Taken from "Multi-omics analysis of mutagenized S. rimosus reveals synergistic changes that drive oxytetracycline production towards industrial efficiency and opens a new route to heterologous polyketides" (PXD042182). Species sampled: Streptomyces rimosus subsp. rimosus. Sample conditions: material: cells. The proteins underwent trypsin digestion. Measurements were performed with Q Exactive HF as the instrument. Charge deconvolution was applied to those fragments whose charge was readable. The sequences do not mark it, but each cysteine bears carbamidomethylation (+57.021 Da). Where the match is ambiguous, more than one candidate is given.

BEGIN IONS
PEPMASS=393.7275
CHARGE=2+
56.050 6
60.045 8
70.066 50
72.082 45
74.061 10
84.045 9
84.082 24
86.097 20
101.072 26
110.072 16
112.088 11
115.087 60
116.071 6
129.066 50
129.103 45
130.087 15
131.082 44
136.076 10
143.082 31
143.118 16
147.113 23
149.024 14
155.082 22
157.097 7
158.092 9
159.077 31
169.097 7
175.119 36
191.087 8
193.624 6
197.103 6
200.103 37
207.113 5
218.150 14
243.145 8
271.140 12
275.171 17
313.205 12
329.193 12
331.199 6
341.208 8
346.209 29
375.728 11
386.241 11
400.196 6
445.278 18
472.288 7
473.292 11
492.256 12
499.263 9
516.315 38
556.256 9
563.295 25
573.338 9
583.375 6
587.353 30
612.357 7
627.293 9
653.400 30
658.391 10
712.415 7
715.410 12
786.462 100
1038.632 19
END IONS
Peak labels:
147.113	y1 +K
218.150	y2 +A
275.171	y3 +G
346.209	y4 +A
445.278	y5 +V
516.315	y6 +A
587.353	y7 +A
658.391	y8 +A
715.410	y9 +G
129.066	b2 +AG
200.103	b3 +A
271.140	b4 +A
129.103	y1-H2O
130.087	y1-NH3
101.072	a2
243.145	a4
72.082	imm. V
84.082	imm. K-NH3
Candidate: AGAAAVAGAK, 99%
Modified residues: none
Formula: C33H59N11O11
Calculated mass: 785.4396 Da
Precursor mass error: +1.1 ppm
Bond coverage: 9 of 9
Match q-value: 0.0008
Taxon: Streptomyces rimosus
Observed mass: 785.440 Da
Stretches of unproven order: none